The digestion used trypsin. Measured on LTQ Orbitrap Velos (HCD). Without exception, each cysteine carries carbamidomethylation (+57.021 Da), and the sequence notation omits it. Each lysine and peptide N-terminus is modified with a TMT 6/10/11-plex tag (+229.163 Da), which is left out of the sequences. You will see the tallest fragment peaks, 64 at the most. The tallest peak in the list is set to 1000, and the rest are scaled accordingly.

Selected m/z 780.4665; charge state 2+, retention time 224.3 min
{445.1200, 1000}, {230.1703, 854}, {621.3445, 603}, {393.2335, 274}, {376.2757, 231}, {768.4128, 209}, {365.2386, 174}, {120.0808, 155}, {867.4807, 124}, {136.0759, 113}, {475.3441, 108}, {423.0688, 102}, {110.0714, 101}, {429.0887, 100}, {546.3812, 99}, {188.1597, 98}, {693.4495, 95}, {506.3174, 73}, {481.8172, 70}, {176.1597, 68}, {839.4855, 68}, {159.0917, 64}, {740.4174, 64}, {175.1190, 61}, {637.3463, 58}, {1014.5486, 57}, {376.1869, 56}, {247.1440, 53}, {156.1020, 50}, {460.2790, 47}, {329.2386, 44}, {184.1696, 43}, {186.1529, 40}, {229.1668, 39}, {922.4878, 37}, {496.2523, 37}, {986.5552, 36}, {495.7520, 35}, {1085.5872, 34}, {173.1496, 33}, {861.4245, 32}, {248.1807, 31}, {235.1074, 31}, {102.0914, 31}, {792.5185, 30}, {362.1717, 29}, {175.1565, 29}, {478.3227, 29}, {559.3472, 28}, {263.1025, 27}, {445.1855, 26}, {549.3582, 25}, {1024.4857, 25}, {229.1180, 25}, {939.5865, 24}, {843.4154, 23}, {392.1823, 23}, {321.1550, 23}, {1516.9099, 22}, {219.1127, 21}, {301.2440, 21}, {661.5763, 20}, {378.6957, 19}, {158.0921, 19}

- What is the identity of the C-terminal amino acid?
  K, that is, lysine.

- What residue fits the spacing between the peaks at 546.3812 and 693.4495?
  Difference 147.0683, in line with phenylalanine (F) (residue mass 147.0684).

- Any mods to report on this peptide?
  The answer is no.

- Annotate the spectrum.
  376.2757 y1; 475.3441 y2; 546.3812 y3; 693.4495 y4; 792.5185 y5; 939.5865 y6; 393.2335 b1; 506.3174 b2; 621.3445 b3; 768.4128 b4; 867.4807 b5; 1014.5486 b6; 1085.5872 b7; 365.2386 a1; 478.3227 a2; 740.4174 a4; 839.4855 a5; 986.5552 a6; 362.1717 internal-DFV; 376.1869 internal-LDF; 120.0808 immonium F; 136.0759 immonium Y; 230.1703 intact tag

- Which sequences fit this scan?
  YLDFVFAVK
Certainty: secure

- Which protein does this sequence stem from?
  Lysosome-associated membrane glycoprotein 2 (LAMP2, P13473), residues 281 to 289.

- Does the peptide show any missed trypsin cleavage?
  No, none.